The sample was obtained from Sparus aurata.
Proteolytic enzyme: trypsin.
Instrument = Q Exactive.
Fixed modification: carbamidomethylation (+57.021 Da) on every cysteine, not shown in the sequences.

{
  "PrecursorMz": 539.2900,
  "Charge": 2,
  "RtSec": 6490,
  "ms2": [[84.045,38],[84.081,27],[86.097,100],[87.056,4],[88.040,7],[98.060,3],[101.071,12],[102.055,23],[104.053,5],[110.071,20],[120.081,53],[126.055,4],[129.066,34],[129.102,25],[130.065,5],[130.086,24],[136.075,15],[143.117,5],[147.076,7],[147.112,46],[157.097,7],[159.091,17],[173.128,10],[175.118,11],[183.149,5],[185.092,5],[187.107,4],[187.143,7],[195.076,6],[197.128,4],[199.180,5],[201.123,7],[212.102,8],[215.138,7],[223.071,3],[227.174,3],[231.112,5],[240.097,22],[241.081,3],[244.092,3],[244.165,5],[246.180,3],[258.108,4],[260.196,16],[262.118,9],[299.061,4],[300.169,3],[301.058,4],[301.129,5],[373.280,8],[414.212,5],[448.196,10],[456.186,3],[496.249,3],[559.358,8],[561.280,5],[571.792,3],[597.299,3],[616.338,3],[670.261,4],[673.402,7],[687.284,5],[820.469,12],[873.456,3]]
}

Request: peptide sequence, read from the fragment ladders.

The precursor ion at m/z 539.2900 carries charge 2+, so its neutral mass is 1076.565 Da.

Beginning at water plus a proton (19.018), read the y ions from the C-terminus:
y1 147.112: +128.094 = K
y2 260.196: +113.084 = L/I
y3 373.280: +113.084 = L/I
y4 559.358: +186.078 = W
y5 673.402: +114.044 = N
y6 820.469: +147.067 = F
MH+ minus the last y ion: 257.10 = tentatively A + W, or E + Q, order unknown

That gives [gap 257.10]FNWLLK; these steps do not settle the rest. I and L are not distinguished.

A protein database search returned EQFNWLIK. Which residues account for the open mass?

257.10: EQ, 257.101 by calculation
Whole peptide: calculated 1076.565 Da, measured 1076.565.

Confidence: 99%
Explained peaks: imm(L/I) 86.097, imm(F) 120.081, y(1) 147.112, imm(E-18) 84.045, imm(K-17) 84.081, y(1)-18 129.102, y(1)-17 130.086, a(1) 102.055, b(2)-18 240.097, imm(W) 159.091, y(2) 260.196, imm(Q) 101.071, y(6) 820.469, int FNW 448.196, int FN 262.118, y(3) 373.280, y(4) 559.358, y(5) 673.402, b(5)-18 687.284, int NW 301.129, int NWL 414.212, int FNWL 561.280, int LI-28 199.180, imm(N) 87.056, b(2) 258.108, int WL 300.169, b(2)-17 241.081, int LI 227.174